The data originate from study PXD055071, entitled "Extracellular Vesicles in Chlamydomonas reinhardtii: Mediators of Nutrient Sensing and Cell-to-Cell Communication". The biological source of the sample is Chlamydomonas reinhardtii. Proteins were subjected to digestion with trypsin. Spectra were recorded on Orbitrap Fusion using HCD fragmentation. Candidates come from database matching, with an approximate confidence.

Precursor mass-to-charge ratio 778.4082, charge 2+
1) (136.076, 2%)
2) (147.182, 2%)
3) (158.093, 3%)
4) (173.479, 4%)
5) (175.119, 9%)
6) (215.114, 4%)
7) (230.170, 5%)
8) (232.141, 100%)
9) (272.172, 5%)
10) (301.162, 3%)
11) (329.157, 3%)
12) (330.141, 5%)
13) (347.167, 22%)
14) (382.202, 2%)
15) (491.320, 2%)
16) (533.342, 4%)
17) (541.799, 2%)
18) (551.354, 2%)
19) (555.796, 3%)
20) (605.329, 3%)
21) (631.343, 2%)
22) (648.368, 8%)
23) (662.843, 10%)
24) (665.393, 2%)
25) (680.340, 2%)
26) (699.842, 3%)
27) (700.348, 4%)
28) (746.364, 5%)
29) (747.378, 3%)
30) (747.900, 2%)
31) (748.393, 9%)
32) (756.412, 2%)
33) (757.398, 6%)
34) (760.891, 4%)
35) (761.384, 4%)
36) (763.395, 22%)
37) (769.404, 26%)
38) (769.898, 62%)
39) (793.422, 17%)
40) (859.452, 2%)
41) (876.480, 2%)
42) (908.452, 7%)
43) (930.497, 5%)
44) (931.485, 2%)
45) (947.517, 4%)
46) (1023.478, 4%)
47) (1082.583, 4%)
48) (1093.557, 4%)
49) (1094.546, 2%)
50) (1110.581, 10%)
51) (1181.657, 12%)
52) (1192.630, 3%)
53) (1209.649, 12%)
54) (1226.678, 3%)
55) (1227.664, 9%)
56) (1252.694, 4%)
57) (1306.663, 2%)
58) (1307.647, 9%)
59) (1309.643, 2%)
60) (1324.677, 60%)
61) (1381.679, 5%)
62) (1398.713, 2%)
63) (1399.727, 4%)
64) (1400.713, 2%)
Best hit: [TMT6plex]-FRDDLAYVN[Deamidated]GR [very strong, 99%]
Modifications: a TMT 6/10/11-plex tag on the N-terminus and deamidation on N9; Monoisotopic mass: 1554.7993 Da; Mass error: +1.6 ppm; Share of listed intensity explained: 82%; Bond coverage: 9 of 10; Protein: Kelch repeat protein (CHLRE_03g192350v5, A8IWE8); Protein positions: 385-395; Neutral mass: 1554.802 Da; Order not fixed by the main ion series: F1-R2
Assigned peaks:
1) (136.076, 2%) (imm. Y)
2) (147.182, 2%) (n/a)
3) (158.093, 3%) (y(1)-NH3)
4) (173.479, 4%) (n/a)
5) (175.119, 9%) (y(1))
6) (215.114, 4%) (y(2)-NH3)
7) (230.170, 5%) (intact tag)
8) (232.141, 100%) (y(2))
9) (272.172, 5%) (n/a)
10) (301.162, 3%) (n/a)
11) (329.157, 3%) (y(3)-H2O)
12) (330.141, 5%) (y(3)-NH3)
13) (347.167, 22%) (y(3))
14) (382.202, 2%) (n/a)
15) (491.320, 2%) (n/a)
16) (533.342, 4%) (b(2))
17) (541.799, 2%) (n/a)
18) (551.354, 2%) (n/a)
19) (555.796, 3%) (b(7) 2+)
20) (605.329, 3%) (b(8) 2+)
21) (631.343, 2%) (b(3)-NH3)
22) (648.368, 8%) (b(3))
23) (662.843, 10%) (b(9) 2+)
24) (665.393, 2%) (n/a)
25) (680.340, 2%) (y(6))
26) (699.842, 3%) (n/a)
27) (700.348, 4%) (n/a)
28) (746.364, 5%) (b(4)-NH3)
29) (747.378, 3%) (n/a)
30) (747.900, 2%) (n/a)
31) (748.393, 9%) (n/a)
32) (756.412, 2%) (n/a)
33) (757.398, 6%) (n/a)
34) (760.891, 4%) (n/a)
35) (761.384, 4%) (n/a)
36) (763.395, 22%) (b(4))
37) (769.404, 26%) (precursor-H2O 2+)
38) (769.898, 62%) (precursor-NH3 2+)
39) (793.422, 17%) (y(7))
40) (859.452, 2%) (b(5)-NH3)
41) (876.480, 2%) (b(5))
42) (908.452, 7%) (y(8))
43) (930.497, 5%) (b(6)-NH3)
44) (931.485, 2%) (n/a)
45) (947.517, 4%) (b(6))
46) (1023.478, 4%) (y(9))
47) (1082.583, 4%) (a(7))
48) (1093.557, 4%) (b(7)-NH3)
49) (1094.546, 2%) (n/a)
50) (1110.581, 10%) (b(7))
51) (1181.657, 12%) (a(8))
52) (1192.630, 3%) (b(8)-NH3)
53) (1209.649, 12%) (b(8))
54) (1226.678, 3%) (n/a)
55) (1227.664, 9%) (n/a)
56) (1252.694, 4%) (n/a)
57) (1306.663, 2%) (b(9)-H2O)
58) (1307.647, 9%) (b(9)-NH3)
59) (1309.643, 2%) (n/a)
60) (1324.677, 60%) (b(9))
61) (1381.679, 5%) (n/a)
62) (1398.713, 2%) (n/a)
63) (1399.727, 4%) (n/a)
64) (1400.713, 2%) (n/a)